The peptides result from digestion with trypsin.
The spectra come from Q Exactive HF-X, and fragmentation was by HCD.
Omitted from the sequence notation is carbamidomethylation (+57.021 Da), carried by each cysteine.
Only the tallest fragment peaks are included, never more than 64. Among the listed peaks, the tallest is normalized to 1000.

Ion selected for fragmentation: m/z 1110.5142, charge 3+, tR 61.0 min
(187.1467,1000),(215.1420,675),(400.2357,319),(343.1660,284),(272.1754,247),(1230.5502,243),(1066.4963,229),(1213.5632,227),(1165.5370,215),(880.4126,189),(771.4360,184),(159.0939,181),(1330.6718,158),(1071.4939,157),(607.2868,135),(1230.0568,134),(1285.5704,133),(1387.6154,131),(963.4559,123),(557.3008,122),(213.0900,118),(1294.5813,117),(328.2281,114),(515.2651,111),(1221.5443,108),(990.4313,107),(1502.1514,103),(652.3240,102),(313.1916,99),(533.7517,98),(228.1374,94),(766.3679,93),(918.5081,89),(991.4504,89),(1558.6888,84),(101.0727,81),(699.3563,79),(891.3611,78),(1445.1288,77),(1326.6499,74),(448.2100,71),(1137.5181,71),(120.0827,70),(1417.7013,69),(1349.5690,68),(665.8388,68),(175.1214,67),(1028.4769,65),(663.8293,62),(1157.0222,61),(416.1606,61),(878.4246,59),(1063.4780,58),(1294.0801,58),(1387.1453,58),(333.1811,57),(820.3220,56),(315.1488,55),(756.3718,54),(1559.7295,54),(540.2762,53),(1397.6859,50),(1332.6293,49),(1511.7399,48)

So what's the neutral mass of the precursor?
Result 3328.521 Da; calc: (m/z − 1.00728) × 3.

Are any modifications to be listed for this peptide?
No, none to report.

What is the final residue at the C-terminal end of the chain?
Arginine, symbol R.

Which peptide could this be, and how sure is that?
TILNDWQEGMSEGNGWNALFWNNHDQPR
Reliability: secure, 99%

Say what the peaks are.
m/z 101.0727: Q immonium
m/z 120.0827: F immonium
m/z 159.0939: W immonium
m/z 175.1214: y(1)
m/z 187.1467: a(2)
m/z 215.1420: b(2)
m/z 228.1374: internal LN
m/z 272.1754: y(2)
m/z 315.1488: internal WQ
m/z 328.2281: b(3)
m/z 343.1660: internal LND
m/z 400.2357: y(3)
m/z 416.1606: internal NDW
m/z 515.2651: y(4)
m/z 533.7517: y(8)^2+
m/z 540.2762: b(5)-17
m/z 557.3008: b(5)
m/z 607.2868: y(9)^2+
m/z 652.3240: y(5)
m/z 663.8293: y(10)^2+
m/z 756.3718: y(12)^2+
m/z 766.3679: y(6)
m/z 880.4126: y(7)
m/z 963.4559: y(16)^2+
m/z 1066.4963: y(8)
m/z 1071.4939: y(18)^2+
m/z 1157.0222: y(20)-17^2+
m/z 1165.5370: y(20)^2+
m/z 1213.5632: y(9)
m/z 1221.5443: y(21)-17^2+
m/z 1230.0568: y(21)^2+
m/z 1230.5502: y(21)^2+ iso1
m/z 1285.5704: y(22)-17^2+
m/z 1294.0801: y(22)^2+
m/z 1294.5813: y(22)^2+ iso1
m/z 1326.6499: y(10)
m/z 1397.6859: y(11)
m/z 1511.7399: y(12)

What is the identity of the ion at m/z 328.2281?
m/z 328.2281 is due to b(3), that is, the first 3 residues (TIL), charge 1+.

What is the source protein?
Alpha,alpha-phosphotrehalase (treC, A0A7Z8D0K5, Carnobacterium divergens), residues 300 to 327.

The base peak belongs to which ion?
The ion at m/z 187.1467 is a(2), corresponding to the first 2 residues (TI), charge 1+, minus CO.

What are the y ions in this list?
y1, y2, y3, y4, y5, y6, y7, y8, y9, y10, y11, y12, y16, y18, y20, y21 and y22.